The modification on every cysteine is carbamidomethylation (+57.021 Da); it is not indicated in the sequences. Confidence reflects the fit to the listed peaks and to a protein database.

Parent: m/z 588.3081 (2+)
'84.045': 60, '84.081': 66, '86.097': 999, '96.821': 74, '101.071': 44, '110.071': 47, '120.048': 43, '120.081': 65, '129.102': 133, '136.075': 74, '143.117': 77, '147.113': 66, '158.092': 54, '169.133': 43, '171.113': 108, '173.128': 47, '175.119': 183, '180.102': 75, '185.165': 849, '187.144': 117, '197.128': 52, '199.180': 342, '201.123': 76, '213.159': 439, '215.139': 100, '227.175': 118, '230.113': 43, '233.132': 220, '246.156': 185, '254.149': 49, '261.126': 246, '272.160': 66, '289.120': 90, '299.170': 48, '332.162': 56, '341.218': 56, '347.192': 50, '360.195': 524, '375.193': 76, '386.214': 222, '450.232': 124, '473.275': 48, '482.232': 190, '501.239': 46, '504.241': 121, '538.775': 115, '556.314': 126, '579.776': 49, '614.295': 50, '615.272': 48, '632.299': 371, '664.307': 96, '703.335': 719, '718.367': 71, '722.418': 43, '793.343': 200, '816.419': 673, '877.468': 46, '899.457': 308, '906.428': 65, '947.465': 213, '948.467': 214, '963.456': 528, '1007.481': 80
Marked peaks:
175.119  y1
246.156  y2
504.241  y4
632.299  y5
703.335  y6
816.419  y7
963.456  y8
482.232  y8++
538.775  y9++
213.159  b2
360.195  b3
473.275  b4
158.092  y1-NH3
615.272  y5-NH3
899.457  y8-CH4SO
450.232  y8-CH4SO++
185.165  a2
233.132  IM[Oxidation]-CO internal
261.126  IM[Oxidation] internal
332.162  M[Oxidation]LA internal
84.045  E-H2O immonium
86.097  L/I immonium
101.071  Q immonium
Proposed peptide: VIM[Oxidation]LAQEEAR
ID confidence: very strong, 99%
PTMs: oxidation on M3
Elemental formula: C49H86N14O17S
Calculated mass: 1174.6016 Da
Precursor error: +0.0 ppm
Matched intensity: 66%
Cleavages seen: 8 of 9
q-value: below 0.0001
Neutral mass: 1174.602 Da
Order taken from the database: none

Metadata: Recorded for this sample: organism: Synechococcus; treatment: cyanophage infection. The protease used was trypsin. MS/MS on Q Exactive, fragmentation by HCD.